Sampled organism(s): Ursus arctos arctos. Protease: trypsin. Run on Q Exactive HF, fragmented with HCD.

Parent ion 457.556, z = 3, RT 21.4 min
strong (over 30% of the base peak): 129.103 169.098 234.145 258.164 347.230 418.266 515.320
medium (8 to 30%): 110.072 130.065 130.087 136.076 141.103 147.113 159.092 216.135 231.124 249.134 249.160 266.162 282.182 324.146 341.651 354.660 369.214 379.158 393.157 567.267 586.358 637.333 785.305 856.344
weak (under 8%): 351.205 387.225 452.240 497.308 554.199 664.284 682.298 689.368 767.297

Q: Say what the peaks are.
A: 147.113 y1 +K | 234.145 y2 +S | 347.230 y3 +L | 418.266 y4 +A | 515.320 y5 +P | 258.164 y5++ | 586.358 y6 +A | 689.368 y7 +C | 266.162 b2 +KH | 452.240 b3 +W | 567.267 b4 +D | 682.298 b5 +D | 341.651 b5++ | 785.305 b6 +C | 393.157 b6++ | 856.344 b7 +A | 129.103 y1-H2O | 130.087 y1-NH3 | 216.135 y2-H2O | 497.308 y5-H2O | 249.160 y5-H2O++ | 249.134 b2-NH3 | 664.284 b5-H2O | 767.297 b6-H2O | 141.103 int AP-CO | 169.098 int AP | 282.182 int PAL | 324.146 int HW | 369.214 int PALS | 554.199 int HWDD | 110.072 imm H | 159.092 imm W

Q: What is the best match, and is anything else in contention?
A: KHWDDCAPALSK (confidence 0.99)

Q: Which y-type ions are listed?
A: y1, y2, y3, y4, y5, y6 and y7.

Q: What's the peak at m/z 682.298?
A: Ion: b5. m/z: 682.298. Corresponds to the first 5 residues (KHWDD), charge 1+.

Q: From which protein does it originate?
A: Histidine-rich glycoprotein (HRG, A0A452RLF2, Ursus americanus), residues 87 to 98; number of other genes with the same peptide: 1.